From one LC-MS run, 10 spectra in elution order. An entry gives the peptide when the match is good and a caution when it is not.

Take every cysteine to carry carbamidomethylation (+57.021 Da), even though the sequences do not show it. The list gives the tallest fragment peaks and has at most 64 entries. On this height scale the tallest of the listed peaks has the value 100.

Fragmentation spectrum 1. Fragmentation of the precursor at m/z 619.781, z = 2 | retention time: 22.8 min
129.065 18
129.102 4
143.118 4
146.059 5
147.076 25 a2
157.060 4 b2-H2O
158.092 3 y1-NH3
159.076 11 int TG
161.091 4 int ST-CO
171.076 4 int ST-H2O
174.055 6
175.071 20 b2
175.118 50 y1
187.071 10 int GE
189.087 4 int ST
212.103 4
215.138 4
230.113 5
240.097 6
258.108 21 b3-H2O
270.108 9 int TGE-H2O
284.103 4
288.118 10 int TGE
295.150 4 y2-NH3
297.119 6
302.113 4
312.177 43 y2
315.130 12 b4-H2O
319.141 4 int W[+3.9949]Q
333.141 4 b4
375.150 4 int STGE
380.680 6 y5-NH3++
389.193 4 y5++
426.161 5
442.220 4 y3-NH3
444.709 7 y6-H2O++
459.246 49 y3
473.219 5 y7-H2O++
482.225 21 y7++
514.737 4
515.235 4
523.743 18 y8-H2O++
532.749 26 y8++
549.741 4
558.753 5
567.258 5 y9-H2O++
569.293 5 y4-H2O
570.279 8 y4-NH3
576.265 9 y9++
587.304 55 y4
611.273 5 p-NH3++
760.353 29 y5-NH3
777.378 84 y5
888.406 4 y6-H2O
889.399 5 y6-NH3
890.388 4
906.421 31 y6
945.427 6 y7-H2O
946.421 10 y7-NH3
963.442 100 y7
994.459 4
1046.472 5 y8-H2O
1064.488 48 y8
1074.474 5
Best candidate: SSTGEW[+3.9949]QFHR (prob. 0.90)
Molecular formula: C53H75N17O18
Matched intensity: 88%
Cleavages seen: 9 of 9
Species: Flavobacterium johnsoniae
Order not shown by the fragments: none

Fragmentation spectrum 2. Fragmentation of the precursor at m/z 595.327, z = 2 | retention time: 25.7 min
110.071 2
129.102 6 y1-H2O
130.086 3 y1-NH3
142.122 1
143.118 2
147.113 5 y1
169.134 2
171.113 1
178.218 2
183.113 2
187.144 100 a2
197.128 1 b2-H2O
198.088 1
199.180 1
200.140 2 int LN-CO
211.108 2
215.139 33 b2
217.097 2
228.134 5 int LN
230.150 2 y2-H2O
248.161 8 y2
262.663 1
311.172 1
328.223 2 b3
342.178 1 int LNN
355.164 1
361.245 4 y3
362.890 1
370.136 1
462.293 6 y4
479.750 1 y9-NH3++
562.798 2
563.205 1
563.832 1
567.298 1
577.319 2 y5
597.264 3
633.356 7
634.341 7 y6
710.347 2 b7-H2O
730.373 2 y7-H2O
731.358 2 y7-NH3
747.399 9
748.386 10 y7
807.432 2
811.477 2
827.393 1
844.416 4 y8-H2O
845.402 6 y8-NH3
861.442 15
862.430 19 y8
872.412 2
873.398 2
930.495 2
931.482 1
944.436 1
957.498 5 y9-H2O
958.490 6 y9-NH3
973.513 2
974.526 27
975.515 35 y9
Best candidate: TILNNGN[+0.9840]TITK (prob. 0.90) or TILNN[+0.9840]GNTITK (prob. 0.10)
Molecular formula: C50H88N14O19
Matched intensity: 73%
Cleavages seen: 9 of 10
Species: Flavobacterium johnsoniae
Order not shown by the fragments: T1-I2

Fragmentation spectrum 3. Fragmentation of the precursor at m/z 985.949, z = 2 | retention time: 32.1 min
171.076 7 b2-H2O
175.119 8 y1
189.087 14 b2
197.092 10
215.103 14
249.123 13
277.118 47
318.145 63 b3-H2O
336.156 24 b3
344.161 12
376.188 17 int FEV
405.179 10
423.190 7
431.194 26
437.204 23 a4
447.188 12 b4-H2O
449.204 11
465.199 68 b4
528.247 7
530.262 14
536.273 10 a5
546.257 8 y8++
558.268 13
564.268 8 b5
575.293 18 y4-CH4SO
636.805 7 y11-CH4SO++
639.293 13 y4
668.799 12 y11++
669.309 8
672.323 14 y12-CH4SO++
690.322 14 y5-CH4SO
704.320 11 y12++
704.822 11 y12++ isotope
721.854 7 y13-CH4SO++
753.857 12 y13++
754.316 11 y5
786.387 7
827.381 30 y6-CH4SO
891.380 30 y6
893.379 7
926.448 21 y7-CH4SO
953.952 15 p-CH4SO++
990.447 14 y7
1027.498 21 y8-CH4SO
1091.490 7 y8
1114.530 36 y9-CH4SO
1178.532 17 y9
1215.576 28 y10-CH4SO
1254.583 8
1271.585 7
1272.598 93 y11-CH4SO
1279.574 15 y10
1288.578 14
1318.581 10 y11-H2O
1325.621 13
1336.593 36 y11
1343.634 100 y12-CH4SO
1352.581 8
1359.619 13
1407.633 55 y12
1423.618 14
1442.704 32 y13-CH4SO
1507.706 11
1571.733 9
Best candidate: STFEVAGTSTVHDW[+31.9898]VM[+15.9949]R (prob. 0.90)
Molecular formula: C84H127N23O30S
Matched intensity: 76%
Cleavages seen: 13 of 16
Species: Flavobacterium johnsoniae
Order not shown by the fragments: S1-T2, W14-M16

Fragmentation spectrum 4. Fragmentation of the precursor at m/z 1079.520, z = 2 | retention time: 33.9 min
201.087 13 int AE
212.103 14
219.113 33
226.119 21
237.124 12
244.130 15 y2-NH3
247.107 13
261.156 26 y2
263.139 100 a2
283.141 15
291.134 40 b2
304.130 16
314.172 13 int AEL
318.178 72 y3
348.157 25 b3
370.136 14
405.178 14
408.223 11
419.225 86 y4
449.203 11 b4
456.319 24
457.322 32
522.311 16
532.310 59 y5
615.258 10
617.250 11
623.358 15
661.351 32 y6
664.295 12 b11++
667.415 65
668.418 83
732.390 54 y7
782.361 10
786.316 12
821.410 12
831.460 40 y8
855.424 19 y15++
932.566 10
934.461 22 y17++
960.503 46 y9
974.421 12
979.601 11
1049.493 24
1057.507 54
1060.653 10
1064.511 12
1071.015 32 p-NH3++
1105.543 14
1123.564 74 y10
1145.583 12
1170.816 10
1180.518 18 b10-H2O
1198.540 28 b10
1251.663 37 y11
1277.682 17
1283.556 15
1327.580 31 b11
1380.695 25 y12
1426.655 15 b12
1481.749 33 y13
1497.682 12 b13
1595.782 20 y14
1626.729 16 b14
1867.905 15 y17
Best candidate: [+26.0157]-TYGTNNTEKYEVAELTGNK (prob. 0.55)

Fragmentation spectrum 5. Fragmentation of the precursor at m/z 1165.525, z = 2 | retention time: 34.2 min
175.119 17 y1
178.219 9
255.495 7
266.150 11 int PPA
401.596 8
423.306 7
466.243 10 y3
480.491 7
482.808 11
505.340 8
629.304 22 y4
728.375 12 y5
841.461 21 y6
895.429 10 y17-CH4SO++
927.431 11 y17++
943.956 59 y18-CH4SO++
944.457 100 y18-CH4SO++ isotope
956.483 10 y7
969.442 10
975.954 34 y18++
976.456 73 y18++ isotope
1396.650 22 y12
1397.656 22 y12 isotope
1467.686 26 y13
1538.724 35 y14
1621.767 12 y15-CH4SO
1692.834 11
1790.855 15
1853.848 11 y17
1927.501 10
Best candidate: TYDPPAM[+15.9949]AAN[-17.0265]GTANDIVYQYR (prob. 0.35) or TYDPPAM[+15.9949]AANGTAN[-17.0265]DIVYQYR (prob. 0.35)

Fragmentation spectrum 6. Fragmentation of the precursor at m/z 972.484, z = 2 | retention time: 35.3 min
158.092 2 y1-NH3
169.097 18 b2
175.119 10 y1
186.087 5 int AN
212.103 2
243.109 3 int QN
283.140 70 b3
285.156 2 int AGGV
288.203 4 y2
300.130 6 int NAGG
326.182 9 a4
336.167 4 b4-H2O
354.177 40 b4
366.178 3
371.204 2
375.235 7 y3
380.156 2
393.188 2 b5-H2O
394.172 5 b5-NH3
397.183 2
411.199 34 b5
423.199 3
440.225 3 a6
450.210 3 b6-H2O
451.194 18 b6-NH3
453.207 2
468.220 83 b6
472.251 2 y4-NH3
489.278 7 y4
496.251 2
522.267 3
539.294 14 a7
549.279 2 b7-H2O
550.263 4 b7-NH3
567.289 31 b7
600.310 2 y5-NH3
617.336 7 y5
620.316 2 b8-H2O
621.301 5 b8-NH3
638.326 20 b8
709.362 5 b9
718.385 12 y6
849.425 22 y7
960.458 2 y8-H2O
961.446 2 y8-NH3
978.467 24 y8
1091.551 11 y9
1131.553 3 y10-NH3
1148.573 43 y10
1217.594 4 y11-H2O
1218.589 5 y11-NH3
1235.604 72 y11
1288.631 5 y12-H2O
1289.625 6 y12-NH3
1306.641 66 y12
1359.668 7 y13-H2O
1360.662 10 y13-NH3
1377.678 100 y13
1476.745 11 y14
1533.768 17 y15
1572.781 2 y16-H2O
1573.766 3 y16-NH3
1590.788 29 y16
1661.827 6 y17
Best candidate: [+26.0157]-AANAGGVAASGLEMTQNSIR (prob. 0.50)

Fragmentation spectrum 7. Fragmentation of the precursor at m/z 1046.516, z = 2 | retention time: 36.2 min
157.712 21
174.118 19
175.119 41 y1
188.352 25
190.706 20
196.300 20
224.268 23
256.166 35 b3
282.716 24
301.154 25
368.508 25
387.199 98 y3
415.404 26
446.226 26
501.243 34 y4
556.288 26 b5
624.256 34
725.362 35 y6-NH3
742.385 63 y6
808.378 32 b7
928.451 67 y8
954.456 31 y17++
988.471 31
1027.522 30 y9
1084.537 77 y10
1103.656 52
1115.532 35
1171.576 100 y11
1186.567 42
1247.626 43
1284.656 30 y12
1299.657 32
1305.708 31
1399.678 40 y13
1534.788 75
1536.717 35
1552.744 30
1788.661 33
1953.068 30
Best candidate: IAAFH[+15.9949]HDLSGVADQLNPDR (prob. 0.65) or IAAFHH[+15.9949]DLSGVADQLNPDR (prob. 0.05)

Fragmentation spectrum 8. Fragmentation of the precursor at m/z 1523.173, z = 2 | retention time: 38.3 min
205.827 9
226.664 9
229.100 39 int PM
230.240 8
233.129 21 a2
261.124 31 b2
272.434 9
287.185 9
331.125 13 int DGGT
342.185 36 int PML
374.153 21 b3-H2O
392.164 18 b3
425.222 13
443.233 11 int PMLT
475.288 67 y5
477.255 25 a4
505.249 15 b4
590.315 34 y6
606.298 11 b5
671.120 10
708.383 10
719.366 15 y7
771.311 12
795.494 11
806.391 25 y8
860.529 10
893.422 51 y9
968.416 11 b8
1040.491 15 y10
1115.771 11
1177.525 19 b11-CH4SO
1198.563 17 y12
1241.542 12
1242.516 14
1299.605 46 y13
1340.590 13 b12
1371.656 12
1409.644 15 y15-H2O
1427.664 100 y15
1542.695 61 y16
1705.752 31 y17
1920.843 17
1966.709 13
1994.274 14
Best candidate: YPMLTSM[+15.9949]QGTDVYN[+0.9840]GATGTFSSEDGGTIK (prob. 0.90)
Molecular formula: C129H197N31O50S2
Matched intensity: 79%
Cleavages seen: 16 of 28
Species: Flavobacterium johnsoniae
Order not shown by the fragments: Y1-P2, S6-Q8, G9-V12, G15-A16, G18-T19, G25-K29

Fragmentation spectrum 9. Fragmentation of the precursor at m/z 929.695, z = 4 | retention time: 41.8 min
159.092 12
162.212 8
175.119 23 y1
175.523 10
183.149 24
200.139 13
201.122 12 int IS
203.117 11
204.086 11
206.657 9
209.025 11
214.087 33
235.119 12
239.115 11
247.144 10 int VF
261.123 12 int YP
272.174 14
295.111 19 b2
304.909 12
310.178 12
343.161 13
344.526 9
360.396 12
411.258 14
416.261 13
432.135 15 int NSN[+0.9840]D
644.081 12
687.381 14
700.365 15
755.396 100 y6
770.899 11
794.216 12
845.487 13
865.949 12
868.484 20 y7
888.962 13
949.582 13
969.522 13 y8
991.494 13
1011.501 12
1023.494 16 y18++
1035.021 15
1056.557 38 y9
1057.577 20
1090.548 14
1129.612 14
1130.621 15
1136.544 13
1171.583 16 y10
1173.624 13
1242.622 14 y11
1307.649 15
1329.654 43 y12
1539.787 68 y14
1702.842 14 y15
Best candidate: FM[+15.9949]AEMKPNSVAVFNSN[+0.9840]DIYPISADSTLPFAQHR picked at isotope +1 (prob. 0.50) or FM[+15.9949]AEMKPNSVAVFN[+0.9840]SNDIYPISADSTLPFAQHR picked at isotope +1 (prob. 0.20) or FM[+15.9949]AEMKPN[+0.9840]SVAVFNSNDIYPISADSTLPFAQHR picked at isotope +1 (prob. 0.20)
Species: Flavobacterium johnsoniae

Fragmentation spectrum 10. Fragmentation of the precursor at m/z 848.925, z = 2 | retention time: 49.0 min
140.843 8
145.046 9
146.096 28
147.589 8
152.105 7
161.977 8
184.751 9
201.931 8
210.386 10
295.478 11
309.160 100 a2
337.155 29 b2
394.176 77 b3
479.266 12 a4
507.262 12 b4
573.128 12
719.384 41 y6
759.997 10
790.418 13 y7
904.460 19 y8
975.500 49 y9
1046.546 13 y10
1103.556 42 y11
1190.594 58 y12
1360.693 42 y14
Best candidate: [+26.0157]-YFGLSGAANAPYNLGR (prob. 0.80)

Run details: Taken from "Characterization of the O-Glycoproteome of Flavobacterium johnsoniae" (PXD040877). The sample originates from Flavobacterium johnsoniae UW101. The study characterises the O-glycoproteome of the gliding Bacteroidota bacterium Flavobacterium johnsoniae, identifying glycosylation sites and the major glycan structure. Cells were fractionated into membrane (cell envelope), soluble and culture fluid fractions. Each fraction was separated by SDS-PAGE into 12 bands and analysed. The sample: strain: UW101; extract: SDS-PAGE gel bands, trypsin digest. Digest: trypsin. What were the spectra measured on? Orbitrap Fusion Lumos.